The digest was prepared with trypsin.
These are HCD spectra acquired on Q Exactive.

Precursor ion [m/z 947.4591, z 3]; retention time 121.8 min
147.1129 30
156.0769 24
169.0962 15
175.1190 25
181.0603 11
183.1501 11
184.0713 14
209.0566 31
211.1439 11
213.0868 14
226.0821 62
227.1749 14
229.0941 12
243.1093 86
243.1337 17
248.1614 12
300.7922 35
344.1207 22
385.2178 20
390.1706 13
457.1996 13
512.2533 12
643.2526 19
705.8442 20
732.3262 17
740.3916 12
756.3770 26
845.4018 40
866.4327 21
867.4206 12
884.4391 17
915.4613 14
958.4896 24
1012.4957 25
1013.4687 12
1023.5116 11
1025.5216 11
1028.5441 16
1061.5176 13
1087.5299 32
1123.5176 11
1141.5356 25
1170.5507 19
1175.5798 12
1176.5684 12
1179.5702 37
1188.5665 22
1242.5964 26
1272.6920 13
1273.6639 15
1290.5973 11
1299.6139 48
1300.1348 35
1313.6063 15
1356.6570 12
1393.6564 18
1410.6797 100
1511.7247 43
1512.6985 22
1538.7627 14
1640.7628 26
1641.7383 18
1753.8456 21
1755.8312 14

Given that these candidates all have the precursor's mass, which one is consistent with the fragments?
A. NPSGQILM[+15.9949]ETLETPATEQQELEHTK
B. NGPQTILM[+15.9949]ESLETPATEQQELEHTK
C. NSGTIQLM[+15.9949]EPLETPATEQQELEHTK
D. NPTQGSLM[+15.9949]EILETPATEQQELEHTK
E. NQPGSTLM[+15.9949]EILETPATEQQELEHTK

Answer: E

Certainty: very high
Peak identities: y12 (1410.6797), b2 (243.1093), b2-17 (226.0821), y23^2 (1299.6139), y13 (1511.7247), b10 (1087.5299), y1 (147.1129), y6 (756.3770), y10 (1242.5964), y14 (1640.7628), y9 (1141.5356), y8 (1012.4957), y7-18 (866.4327), y15 (1753.8456), y12^2 (705.8442), y3 (385.2178), y20-17^2 (1170.5507), y12-17 (1393.6564), int EI (243.1337), y7 (884.4391), int PA (169.0962), y11 (1313.6063), int IL (227.1749), int LM[+15.9949]E (390.1706), y7-17 (867.4206), y2 (248.1614), b10-64 (1023.5116), y23-18^2 (1290.5973), y9-18 (1123.5176)